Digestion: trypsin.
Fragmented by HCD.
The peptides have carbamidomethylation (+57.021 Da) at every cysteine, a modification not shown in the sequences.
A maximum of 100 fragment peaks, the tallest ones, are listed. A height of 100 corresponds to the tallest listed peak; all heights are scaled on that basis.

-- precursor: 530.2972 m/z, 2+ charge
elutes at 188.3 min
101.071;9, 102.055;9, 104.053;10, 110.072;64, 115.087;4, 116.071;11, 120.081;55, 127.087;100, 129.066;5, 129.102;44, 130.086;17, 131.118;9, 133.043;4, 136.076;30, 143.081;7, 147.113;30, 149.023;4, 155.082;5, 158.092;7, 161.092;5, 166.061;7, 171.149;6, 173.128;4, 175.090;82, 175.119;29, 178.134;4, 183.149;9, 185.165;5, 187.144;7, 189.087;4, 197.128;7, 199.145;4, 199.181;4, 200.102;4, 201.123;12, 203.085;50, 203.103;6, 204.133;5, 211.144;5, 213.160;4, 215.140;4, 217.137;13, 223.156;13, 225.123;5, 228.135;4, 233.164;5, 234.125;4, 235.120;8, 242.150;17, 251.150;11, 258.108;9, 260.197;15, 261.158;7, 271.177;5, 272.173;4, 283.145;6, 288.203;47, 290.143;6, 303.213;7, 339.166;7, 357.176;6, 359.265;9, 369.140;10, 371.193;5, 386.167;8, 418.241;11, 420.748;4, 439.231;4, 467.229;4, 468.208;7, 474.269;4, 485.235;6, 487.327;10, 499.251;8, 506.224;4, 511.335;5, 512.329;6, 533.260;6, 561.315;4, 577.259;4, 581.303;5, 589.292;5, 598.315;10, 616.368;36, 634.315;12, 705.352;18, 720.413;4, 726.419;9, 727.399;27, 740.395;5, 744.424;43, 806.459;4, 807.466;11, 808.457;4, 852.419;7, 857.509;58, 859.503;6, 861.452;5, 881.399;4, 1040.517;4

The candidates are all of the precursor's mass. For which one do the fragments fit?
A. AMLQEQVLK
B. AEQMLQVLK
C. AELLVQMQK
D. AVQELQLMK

A

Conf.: 99%
Identified fragments: 147.113 is y1 | 260.197 is y2 | 359.265 is y3 | 487.327 is y4 | 616.368 is y5 | 744.424 is y6 | 857.509 is y7 | 203.085 is b2 | 129.102 is y1-H2O | 130.086 is y1-NH3 | 726.419 is y6-H2O | 727.399 is y6-NH3 | 420.748 is y7-NH3(2+) | 175.090 is a2 | 339.166 is int EQV-H2O | 357.176 is int EQV | 371.193 is int LQE | 386.167 is int QEQ | 485.235 is int QEQV | 499.251 is int LQEQ | 101.071 is immonium Q | 102.055 is immonium E | 104.053 is immonium M